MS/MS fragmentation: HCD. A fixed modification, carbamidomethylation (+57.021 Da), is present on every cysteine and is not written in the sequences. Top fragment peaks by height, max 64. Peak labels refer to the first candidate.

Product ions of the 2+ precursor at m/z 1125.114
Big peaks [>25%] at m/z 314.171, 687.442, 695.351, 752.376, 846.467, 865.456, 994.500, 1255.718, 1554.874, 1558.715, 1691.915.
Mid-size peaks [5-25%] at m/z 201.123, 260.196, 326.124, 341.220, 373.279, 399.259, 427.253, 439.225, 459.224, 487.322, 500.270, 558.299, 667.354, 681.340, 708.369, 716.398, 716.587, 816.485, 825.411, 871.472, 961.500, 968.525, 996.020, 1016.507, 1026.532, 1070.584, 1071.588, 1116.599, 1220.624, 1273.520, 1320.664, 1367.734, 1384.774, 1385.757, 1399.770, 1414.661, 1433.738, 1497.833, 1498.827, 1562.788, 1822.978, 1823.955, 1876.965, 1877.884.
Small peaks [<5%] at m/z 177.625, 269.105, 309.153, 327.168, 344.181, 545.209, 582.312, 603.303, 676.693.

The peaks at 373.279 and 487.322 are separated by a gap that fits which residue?
The observed gap, 114.043, agrees with the residue mass of asparagine (N), 114.043.

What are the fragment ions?
994.500 is b9, 1255.718 is y11, 1554.874 is y14, 846.467 is y15^2, 695.351 is b6, 314.171 is b3, 752.376 is b7, 865.456 is b8, 1691.915 is y15, 687.442 is y6, 427.253 is b4, 487.322 is y4, 667.354 is a6, 1384.774 is y12, 373.279 is y3, 1822.978 is y16, 260.196 is y2, 1433.738 is b13, 1562.788 is b14, 816.485 is y7, 1116.599 is p-NH3^2, 558.299 is b5, 399.259 is a4, 459.224 is int VDIM, 1876.965 is b17, 1498.827 is y13 13C, 708.369 is b13-H2O^2, 825.411 is b15^2, 1320.664 is b12, 968.525 is y17^2, 1497.833 is y13, 1367.734 is y12-NH3, 201.123 is int SI, 344.181 is int TIE, 269.105 is int MH

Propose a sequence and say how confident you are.
VVDIMHGLEPQTIESINLLK
Estimated probability: 0.99